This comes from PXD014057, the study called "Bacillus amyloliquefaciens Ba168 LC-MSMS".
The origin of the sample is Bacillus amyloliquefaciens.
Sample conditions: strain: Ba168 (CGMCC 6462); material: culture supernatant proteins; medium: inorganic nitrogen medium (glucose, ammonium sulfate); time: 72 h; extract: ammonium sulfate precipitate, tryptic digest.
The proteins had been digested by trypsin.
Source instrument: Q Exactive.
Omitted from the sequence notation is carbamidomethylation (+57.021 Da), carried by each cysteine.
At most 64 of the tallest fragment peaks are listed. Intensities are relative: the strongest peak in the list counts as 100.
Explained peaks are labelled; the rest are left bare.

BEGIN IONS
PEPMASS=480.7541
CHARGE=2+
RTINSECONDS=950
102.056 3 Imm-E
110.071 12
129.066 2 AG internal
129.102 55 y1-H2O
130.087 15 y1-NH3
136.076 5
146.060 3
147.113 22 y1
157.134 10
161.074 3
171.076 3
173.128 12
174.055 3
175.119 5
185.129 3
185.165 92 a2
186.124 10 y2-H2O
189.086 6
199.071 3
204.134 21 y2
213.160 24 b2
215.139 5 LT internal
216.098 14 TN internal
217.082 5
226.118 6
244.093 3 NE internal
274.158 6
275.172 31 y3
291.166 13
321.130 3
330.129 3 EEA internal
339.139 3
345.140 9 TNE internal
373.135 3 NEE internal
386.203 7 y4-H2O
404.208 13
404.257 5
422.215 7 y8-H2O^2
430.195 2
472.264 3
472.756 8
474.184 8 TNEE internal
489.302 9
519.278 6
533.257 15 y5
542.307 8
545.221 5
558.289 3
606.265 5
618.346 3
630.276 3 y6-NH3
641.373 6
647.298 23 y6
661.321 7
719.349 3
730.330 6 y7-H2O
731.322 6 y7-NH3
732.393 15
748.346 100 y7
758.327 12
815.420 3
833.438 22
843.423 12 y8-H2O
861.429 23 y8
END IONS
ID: VLTNEEAGK
Match confidence: 99%
Modified residues: none
Intensity explained: 68%
Backbone bonds with an ion: 7 of 8
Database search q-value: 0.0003
From protein: ATP-dependent protease ATPase subunit HslU (hslU, A0AAP4DIQ0)
Position in protein: 250-258
Organism: Bacillus amyloliquefaciens
Residues the ladder does not order: none